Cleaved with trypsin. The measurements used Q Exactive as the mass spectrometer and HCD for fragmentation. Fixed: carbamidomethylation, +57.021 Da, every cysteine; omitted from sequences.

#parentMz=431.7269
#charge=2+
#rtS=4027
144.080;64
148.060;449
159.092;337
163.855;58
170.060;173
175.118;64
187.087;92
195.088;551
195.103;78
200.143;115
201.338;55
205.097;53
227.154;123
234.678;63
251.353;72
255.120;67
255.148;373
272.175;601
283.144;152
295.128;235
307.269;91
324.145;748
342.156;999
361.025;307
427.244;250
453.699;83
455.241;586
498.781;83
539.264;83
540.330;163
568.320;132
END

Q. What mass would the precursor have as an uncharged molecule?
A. The m/z less the proton mass (1.00728), all multiplied by 2, is 861.439 Da.

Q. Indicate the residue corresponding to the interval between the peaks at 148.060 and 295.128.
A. The residue mass of phenylalanine (F) is 147.068, which matches the gap of 147.068.

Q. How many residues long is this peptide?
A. A total of 7 residues.

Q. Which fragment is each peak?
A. y1 +E at 148.06 | y2 +F at 295.13 | b2 +HG at 195.09 | b3 +F at 342.16 | b4 +L at 455.24 | b5 +I at 568.32 | b3-H2O at 324.15 | a4 at 427.24 | a5 at 540.33 | int. GF at 205.10

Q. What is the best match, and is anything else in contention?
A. {"HGFLIFE": "98%"}

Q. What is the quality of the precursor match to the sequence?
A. Theoretical m/z 431.7265; mass error +0.9 ppm.